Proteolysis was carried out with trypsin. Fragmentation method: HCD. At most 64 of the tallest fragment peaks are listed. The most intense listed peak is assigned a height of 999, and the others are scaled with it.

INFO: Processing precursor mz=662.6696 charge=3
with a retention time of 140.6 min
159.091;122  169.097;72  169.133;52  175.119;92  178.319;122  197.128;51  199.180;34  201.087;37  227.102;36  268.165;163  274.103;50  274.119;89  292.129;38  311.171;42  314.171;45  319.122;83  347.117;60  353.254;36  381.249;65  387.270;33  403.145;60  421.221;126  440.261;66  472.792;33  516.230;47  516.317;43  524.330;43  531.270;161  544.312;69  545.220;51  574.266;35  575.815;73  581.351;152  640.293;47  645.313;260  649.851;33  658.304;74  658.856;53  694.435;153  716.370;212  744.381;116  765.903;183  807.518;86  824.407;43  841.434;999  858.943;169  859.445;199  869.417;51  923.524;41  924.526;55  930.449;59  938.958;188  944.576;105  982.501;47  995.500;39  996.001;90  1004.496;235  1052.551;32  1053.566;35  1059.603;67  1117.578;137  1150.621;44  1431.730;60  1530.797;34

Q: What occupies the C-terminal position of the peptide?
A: It is arginine (R).

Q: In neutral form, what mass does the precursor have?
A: Taking the proton mass 1.00728 off the m/z and then multiplying by 3 gives 1984.987 Da.

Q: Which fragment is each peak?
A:
175.119 y1
531.270 y4
645.313 y5
744.381 y6
841.434 y7
421.221 y7 2+
1004.496 y8
1117.578 y9
292.129 b3
869.417 b8
982.501 b9
824.407 y7-NH3
274.119 b3-H2O
169.097 int(PA)
169.133 int(PV-CO)
197.128 int(PV)
268.165 int(PAV)
311.171 int(PVN)
381.249 int(PAVL)
544.312 int(PAVLY)

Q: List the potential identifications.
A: GSFFYPAVLYPVNPQMR
Confidence: high

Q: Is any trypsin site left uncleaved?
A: None.

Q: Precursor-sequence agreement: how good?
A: The theoretical m/z is 662.6696, which gives an error of 0.0 ppm.

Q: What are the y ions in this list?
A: y1, y4, y5, y6, y7, y8 and y9.

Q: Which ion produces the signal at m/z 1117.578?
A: At m/z 1117.578: y9, corresponding to the last 9 residues (LYPVNPQMR), charge 1+.